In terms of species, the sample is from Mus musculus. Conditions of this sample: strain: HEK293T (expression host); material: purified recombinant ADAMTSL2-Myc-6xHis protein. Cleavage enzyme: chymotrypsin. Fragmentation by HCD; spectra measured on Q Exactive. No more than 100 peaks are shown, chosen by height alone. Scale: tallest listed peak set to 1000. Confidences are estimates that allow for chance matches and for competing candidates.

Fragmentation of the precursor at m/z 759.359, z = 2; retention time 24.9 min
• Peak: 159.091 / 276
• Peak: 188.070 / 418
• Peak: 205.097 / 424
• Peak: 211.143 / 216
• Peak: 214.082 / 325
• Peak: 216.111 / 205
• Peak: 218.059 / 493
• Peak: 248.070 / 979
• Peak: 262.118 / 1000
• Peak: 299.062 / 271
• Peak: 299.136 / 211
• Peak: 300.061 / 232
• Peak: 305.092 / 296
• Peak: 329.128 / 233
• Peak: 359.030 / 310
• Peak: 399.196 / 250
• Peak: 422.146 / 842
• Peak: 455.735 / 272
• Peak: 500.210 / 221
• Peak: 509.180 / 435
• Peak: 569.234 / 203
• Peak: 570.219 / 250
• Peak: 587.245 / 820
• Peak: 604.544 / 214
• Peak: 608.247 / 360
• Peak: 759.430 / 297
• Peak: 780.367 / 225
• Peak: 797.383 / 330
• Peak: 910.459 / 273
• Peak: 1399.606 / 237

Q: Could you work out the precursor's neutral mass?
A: 1516.703 Da; that is (m/z − 1.00728) times 2.

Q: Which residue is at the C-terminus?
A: Tryptophan [W].

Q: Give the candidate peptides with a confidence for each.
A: SPNSSNPIIVSC[Carbamidomethyl]GW
How sure: confident

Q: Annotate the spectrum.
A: 262.12 = y(2), 248.07 = internal SC[Carbamidomethyl], 422.15 = y(3), 587.25 = b(6), 218.06 = internal C[Carbamidomethyl]G, 509.18 = y(4), 205.10 = y(1), 608.25 = y(5), 797.38 = b(8), 305.09 = internal SC[Carbamidomethyl]G, 159.09 = Imm-W, 910.46 = b(9), 570.22 = b(6)-17, 780.37 = b(8)-17, 500.21 = internal PNSSN, 211.14 = internal PI, 299.14 = b(3), 569.23 = b(6)-18

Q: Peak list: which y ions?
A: y1, y2, y3, y4 and y5.

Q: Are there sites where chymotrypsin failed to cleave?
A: Missed cleavages: none.

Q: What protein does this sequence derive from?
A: Small ribosomal subunit protein RACK1 (Rack1, P68040), residues 157 to 170.